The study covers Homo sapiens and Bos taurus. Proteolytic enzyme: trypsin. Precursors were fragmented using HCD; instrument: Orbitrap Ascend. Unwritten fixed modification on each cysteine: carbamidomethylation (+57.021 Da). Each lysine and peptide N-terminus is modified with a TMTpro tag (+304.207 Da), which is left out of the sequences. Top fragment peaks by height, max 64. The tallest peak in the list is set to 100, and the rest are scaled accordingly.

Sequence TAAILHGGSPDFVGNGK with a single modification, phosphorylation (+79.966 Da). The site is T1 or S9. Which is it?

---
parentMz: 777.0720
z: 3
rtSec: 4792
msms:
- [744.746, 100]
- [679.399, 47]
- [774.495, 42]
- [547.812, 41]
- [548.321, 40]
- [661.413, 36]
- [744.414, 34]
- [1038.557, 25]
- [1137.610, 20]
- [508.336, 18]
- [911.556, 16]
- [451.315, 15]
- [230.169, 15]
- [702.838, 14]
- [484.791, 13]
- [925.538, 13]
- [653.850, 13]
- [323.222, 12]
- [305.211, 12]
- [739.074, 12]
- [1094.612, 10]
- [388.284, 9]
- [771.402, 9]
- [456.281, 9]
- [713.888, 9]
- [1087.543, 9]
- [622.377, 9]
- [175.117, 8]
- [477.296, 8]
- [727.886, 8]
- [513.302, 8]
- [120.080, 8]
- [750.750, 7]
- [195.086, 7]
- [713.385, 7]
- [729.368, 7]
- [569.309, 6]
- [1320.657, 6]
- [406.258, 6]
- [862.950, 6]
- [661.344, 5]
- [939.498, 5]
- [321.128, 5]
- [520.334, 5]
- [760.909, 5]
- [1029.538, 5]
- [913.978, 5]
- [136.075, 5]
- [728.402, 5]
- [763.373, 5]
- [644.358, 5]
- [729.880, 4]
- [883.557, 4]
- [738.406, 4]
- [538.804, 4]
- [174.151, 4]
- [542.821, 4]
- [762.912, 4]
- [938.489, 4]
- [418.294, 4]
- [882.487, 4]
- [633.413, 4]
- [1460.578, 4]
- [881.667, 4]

Localization to S9 is in line with b4 at 661.413, b5 at 774.495 and b6 at 911.556; localization to T1 is not. site: S9 | peptide: TAAILHGGS(+79.97)PDFVGNGK.

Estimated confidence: 99%
Peak annotations: 120.080 [imm. F], 195.086 [internal HG], 305.211 [tag ion], 406.258 [b1], 451.315 [y1], 456.281 [b6(2+)], 477.296 [b2], 484.791 [b7(2+)], 508.336 [y2], 513.302 [b8(2+)], 520.334 [a3], 547.812 [b9-H3PO4(2+)], 569.309 [y8(2+)], 622.377 [y3], 653.850 [b11-H3PO4(2+)], 661.413 [b4], 679.399 [y4], 702.838 [b11(2+)], 729.368 [y12-H3PO4(2+)], 744.414 [precursor-H3PO4(3+)], 771.402 [precursor-NH3(3+)], 774.495 [b5], 883.557 [a6], 911.556 [b6], 925.538 [y6], 1094.612 [b9-H3PO4], 1137.610 [y8]